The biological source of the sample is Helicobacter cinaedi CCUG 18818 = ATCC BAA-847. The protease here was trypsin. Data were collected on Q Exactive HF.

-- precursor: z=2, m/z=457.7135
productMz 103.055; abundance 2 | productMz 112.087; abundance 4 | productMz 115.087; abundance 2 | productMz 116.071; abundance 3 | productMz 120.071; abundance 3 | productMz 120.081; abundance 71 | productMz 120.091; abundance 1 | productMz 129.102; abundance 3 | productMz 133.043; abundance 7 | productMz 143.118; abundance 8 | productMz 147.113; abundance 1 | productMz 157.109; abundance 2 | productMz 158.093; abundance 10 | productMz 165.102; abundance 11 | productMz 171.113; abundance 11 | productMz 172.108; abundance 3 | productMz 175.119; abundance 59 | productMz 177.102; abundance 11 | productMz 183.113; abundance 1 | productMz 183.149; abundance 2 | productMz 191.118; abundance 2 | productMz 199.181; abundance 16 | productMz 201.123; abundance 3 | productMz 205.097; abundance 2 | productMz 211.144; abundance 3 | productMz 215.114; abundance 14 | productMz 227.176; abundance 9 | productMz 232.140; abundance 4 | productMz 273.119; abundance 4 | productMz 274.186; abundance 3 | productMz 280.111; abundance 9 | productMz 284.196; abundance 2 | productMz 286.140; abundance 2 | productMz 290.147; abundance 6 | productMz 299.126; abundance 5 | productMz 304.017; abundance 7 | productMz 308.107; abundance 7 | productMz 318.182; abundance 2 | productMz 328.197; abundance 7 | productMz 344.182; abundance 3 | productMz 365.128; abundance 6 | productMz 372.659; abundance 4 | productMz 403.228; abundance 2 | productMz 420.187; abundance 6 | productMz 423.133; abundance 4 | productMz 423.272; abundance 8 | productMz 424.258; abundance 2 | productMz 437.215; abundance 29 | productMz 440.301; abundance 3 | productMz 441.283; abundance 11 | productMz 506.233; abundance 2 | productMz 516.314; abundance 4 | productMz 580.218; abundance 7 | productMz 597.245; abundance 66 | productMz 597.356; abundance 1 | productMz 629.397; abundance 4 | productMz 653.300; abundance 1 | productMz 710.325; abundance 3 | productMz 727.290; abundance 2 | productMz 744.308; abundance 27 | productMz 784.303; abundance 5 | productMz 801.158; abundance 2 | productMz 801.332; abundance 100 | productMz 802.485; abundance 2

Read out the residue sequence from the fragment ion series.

The precursor, m/z 457.7135 with charge state 2+, has neutral mass 913.412 Da.

y-ion series, C-terminus onward, starting at 19.018 (water plus a proton):
y1 175.119: +156.101 = R
y2 290.147: +115.028 = D
y3 437.215: +147.068 = F
y4 597.245: +160.030 = C(+57.02)
y5 744.308: +147.063 = F
y6 801.332: +57.024 = G
Interval from the last y ion to the full peptide (MH+): 113.09 = L/I

Starting from a proton (1.007), the b series reads from the N-terminus:
b2 171.113: +170.106 = a gap, perhaps A + V, or G + L/I
b3 318.182: +147.069 = F

Assigned peptide LGFC[+57.0215]FDR, theoretical mass 913.412 Da. These steps cannot tell L from I.

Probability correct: 0.99
Explained peaks:
Imm-R-NH3	112.087
Imm-F	120.081
Imm-C(cam)	133.043
a2	143.118
y1-H2O	157.109
y1-NH3	158.093
b2	171.113
y1	175.119
GF-CO internal	177.102
GF internal	205.097
y2-NH3	273.119
FC[+57.0215]-CO internal	280.111
y2	290.147
y4²⁺	299.126
FC[+57.0215] internal	308.107
b3	318.182
GFC[+57.0215] internal	365.128
y5²⁺	372.659
y3-NH3	420.187
C[+57.0215]FD internal	423.133
y3	437.215
y4-NH3	580.218
y4	597.245
y5-NH3	727.290
y5	744.308
y6-NH3	784.303
y6	801.332
Probable co-eluting peptide: LGDLLEVR (2+), giving y2 274.186, b3 286.140, y3 403.228, y4 516.314, y5 629.397